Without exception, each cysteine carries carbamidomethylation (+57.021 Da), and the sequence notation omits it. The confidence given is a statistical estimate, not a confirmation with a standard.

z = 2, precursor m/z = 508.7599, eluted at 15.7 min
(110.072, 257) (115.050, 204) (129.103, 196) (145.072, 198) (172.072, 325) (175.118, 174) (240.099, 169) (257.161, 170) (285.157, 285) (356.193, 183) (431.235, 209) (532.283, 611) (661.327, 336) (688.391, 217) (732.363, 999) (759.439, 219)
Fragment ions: 732.363 = y8 | 532.283 = y6 | 661.327 = y7 | 172.072 = b2 | 285.157 = b3 | 431.235 = y5 | 356.193 = b4 | 175.118 = y1 | 257.161 = a3
Sequence: [Carbamyl]-GALAETGAGAR
Confidence: 0.90
PTMs: carbamylation on the N-terminus
Molecular formula: C40H69N15O16
Precursor mass error: +0.6 ppm
Intensity explained: 69%
Bond coverage: 6 of 10
Source protein: Small ribosomal subunit protein uS5m (Mrps5, Q99N87)
Residues: 103-113
Species: Mus musculus
Order taken from the database: G1-A2, G7-A10

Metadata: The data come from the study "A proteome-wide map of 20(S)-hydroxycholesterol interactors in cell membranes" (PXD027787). The specimen is from Mus musculus. Biotinylated probe pulldowns from NIH3T3 cell lysates; on-bead reduction, alkylation and trypsin digestion; C18 stage-tip desalting; TMT6/TMT10 labelling or label-free; Orbitrap Eclipse with real-time search and Q Exactive HF. The digest was prepared with trypsin. Fragmentation = HCD.